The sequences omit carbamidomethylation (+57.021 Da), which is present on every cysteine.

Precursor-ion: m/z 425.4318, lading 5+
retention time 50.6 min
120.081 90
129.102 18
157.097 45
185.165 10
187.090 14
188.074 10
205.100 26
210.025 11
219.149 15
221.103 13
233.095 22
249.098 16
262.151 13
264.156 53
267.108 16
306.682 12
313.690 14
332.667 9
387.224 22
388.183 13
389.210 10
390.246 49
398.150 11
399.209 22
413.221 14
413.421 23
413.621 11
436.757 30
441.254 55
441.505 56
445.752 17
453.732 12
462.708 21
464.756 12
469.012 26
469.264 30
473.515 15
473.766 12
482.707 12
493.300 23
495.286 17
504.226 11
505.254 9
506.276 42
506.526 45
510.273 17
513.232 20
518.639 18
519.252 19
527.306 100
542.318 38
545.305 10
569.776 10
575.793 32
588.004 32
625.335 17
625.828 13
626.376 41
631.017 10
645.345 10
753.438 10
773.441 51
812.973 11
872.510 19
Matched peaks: 390.246 y3 +SRK | 527.306 y4 +H | 264.156 y4 2+ | 626.376 y5 +V | 313.690 y5 2+ | 773.441 y6 +F | 387.224 y6 2+ | 872.510 y7 +V | 436.757 y7 2+ | 493.300 y8 2+ +L | 518.639 y13 3+ | 812.973 y14 2+ +A | 542.318 y14 3+ | 588.004 y15 3+ +H | 631.017 y16 3+ +E | 233.095 b2 +TM | 513.232 b9 2+ | 569.776 b10 2+ +I | 129.102 y1-H2O | 510.273 y4-NH3 | 504.226 b9-H2O 2+ | 205.100 a2 | 249.098 int(EH-H2O) | 267.108 int(EH) | 398.150 int(MEH) | 399.209 int(RNQ) | 120.081 immonium F
Potential peptides:
* TMEHAGRNQILVFVHSRK 99%
Calculated monoisotopic mass: 2122.1218 Da; Matched intensity: 52%; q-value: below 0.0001; Taxon: Trichoplusia ni

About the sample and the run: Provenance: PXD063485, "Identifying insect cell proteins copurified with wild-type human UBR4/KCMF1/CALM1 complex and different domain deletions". The biological source of the sample is Trichoplusia ni. Sample details: strain: High Five cells; material: purified recombinant human UBR4/KCMF1/CALM1 complex with copurified insect proteins; extract: HisTrap affinity and size-exclusion purification. Enzyme used for proteolysis: trypsin. Instrument and fragmentation method: Orbitrap Exploris 480, HCD.